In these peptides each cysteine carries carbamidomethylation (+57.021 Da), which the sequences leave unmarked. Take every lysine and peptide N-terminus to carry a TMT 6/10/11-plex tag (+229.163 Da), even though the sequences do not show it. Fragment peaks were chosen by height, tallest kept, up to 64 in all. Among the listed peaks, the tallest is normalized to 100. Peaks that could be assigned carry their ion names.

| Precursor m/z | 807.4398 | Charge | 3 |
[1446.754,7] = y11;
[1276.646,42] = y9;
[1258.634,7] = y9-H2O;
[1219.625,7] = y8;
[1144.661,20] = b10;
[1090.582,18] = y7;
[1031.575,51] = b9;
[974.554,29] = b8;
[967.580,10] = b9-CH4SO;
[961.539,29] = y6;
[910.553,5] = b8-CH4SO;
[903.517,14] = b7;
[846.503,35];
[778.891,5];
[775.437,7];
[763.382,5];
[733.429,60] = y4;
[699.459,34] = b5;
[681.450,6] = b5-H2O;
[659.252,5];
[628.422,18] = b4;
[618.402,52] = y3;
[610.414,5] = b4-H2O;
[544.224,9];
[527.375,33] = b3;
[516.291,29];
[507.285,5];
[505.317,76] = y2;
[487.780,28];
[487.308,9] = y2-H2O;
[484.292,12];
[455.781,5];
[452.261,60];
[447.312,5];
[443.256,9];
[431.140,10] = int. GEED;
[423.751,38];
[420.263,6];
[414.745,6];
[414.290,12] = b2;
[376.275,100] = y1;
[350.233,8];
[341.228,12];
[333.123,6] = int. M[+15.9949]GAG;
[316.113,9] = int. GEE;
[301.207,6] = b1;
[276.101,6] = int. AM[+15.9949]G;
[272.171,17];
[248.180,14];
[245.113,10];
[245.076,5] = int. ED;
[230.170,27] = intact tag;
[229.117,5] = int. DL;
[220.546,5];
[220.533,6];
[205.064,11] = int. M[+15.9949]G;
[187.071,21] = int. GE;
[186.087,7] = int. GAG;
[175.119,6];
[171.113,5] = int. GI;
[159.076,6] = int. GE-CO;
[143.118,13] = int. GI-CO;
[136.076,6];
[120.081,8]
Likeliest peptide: ALITAM[+15.9949]GAGIGEEDLDLEK (99%)
Modifications: oxidation on M6 | Chemical formula: C99[13C]8H180N22[15N]2O36S | Error: +2.2 ppm | Explained intensity: 68% | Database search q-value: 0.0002 | Precursor neutral mass: 2419.298 Da | Order taken from the database: M6-G7, D14-L15

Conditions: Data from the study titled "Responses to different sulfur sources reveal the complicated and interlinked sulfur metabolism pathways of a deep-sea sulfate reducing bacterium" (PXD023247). Sampled organism(s): Oceanidesulfovibrio marinus. Sample conditions: run type: fraction series; strain: CS1; material: cells. The protein sample was treated with trypsin for digestion. How were the spectra acquired? On Q Exactive Plus, using HCD.